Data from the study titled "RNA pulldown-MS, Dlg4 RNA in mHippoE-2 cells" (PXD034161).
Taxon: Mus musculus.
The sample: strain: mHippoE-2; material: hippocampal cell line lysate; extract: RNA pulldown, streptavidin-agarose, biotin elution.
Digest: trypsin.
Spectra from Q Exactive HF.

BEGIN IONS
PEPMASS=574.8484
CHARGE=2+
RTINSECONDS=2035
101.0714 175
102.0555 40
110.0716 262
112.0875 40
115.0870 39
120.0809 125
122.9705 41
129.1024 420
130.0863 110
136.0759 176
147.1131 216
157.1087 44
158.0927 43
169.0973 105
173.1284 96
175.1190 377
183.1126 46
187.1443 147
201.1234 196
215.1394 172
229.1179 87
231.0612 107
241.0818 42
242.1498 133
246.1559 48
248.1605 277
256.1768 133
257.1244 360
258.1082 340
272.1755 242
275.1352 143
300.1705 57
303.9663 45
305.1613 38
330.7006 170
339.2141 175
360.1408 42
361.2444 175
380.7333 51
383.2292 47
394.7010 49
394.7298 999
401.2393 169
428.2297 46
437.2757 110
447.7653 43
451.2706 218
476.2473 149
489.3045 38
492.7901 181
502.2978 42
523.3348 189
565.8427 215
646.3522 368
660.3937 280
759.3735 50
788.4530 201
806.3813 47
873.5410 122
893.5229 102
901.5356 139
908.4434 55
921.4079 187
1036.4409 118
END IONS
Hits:
- RVPGLHQLTK, 99%
Modified residues: none; Theoretical neutral mass: 1147.6826 Da; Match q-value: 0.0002; Protein: Ribonuclease P protein subunit p25-like protein (Rpp25l, Q99JH1); Protein positions: 77-86; Measured neutral mass: 1147.682 Da; Order taken from the database: R1-V2, P3-L5
Ion assignments: 147.1131 -> y1, 248.1605 -> y2, 361.2444 -> y3, 489.3045 -> y4, 893.5229 -> y8, 256.1768 -> b2, 523.3348 -> b5, 660.3937 -> b6, 330.7006 -> b6^2, 788.4530 -> b7, 394.7298 -> b7^2, 901.5356 -> b8, 451.2706 -> b8^2, 129.1024 -> y1-H2O, 130.0863 -> y1-NH3, 492.7901 -> b9-H2O^2, 873.5410 -> a8, 565.8427 -> p-H2O^2, 187.1443 -> internal LT-CO, 215.1394 -> internal LT, 242.1498 -> internal QL, 101.0714 -> imm. Q, 110.0716 -> imm. H, 112.0875 -> imm. R-NH3